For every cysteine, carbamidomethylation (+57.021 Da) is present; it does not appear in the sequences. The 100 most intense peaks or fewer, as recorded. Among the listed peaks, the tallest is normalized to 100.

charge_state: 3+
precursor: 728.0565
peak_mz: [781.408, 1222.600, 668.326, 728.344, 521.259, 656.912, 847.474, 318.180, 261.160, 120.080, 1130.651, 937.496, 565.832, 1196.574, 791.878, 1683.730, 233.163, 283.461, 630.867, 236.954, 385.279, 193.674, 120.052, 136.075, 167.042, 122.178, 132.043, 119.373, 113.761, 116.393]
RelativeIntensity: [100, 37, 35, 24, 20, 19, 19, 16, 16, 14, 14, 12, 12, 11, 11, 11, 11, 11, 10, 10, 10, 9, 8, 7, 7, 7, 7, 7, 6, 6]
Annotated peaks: y5 = 521.259, y6 +F = 668.326, y7 +L = 781.408, y9 +GV = 937.496, y12 +GNN = 1222.600, b2 +IF = 261.160, b3 +G = 318.180, b8 = 847.474, a2 = 233.163, immonium F = 120.080, immonium Y = 136.075
Sequence: IFGYPVGIIGNNGVLFSESAK (prob. 90%)
PTMs: none
Share of listed intensity explained: 59%
Bonds covered: 8 of 20
Taxon: Mus musculus
Stretches of unproven order: I1-F2, Y4-I8, G10-N12, G13-V14, S17-K21

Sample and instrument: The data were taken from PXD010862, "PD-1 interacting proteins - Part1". The sample was sourced from Mus musculus. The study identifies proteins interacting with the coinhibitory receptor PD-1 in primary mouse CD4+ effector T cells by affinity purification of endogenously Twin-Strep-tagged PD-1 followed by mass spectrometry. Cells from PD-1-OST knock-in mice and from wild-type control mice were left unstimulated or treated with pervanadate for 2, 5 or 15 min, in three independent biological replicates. Sample conditions: material: CD4+ effector T cells; extract: Strep-Tactin affinity purification of PD-1 complexes. Enzyme: trypsin. Instrument for these spectra: Orbitrap Fusion Lumos. Multiply charged fragments may be listed at their singly charged m/z, since the data were charge-deconvoluted.